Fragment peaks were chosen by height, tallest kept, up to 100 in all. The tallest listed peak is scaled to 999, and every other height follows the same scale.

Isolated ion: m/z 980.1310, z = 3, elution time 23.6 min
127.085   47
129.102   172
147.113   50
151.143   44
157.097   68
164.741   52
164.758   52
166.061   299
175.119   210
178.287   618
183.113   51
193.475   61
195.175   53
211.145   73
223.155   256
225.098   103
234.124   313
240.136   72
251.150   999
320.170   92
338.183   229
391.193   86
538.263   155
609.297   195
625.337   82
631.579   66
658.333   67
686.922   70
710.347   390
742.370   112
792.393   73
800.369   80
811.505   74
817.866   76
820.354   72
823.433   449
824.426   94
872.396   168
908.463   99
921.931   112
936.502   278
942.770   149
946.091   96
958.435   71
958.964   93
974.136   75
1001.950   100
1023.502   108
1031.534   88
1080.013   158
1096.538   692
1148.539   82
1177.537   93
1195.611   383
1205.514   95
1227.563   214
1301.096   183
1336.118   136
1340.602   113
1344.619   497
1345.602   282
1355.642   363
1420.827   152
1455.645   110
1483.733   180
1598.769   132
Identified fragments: y1 175.119, a2 223.155, internal-HS 225.098, b4-H2O(2+) 234.124, b2 251.150, b3-H2O 320.170, b3 338.183, y3 391.193, y4 538.263, y5 609.297, y6 710.347, y12(2+) 742.370, y7 823.433, b14(2+) 872.396, b8 908.463, b15(2+) 921.931, y8 936.502, y15(2+) 958.435, precursor-H2O(3+) 974.136, b16(2+) 1001.950, b9 1023.502, y17(2+) 1080.013, y9 1096.538, y18(2+) 1148.539, y10 1195.611, y20(2+) 1227.563, y21(2+) 1301.096, y22-NH3(2+) 1336.118, b11 1340.602, y22(2+) 1344.619, y11 1355.642, b12 1455.645, y12 1483.733, y13 1598.769
Candidates, best first:
  LHSFTGHKDWMDKC(+57.02)VC(+57.02)LLTAFSER (99%)
PTMs: carbamidomethylation on C14 and carbamidomethylation on C16 | Elemental formula: C129H196N36O37S3 | Precursor error: -0.4 ppm | Explained intensity: 69% | Bond coverage: 19 of 23

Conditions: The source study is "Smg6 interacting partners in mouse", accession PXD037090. The sample was sourced from Mus musculus. Sample details: material: chromatoid body from testis; genotype: control (Smg6 floxed, Ngn3-Cre negative); extract: DDX4 immunoprecipitation (chromatoid body isolation). The digestion used trypsin. MS/MS on LTQ Orbitrap Elite, fragmentation by HCD.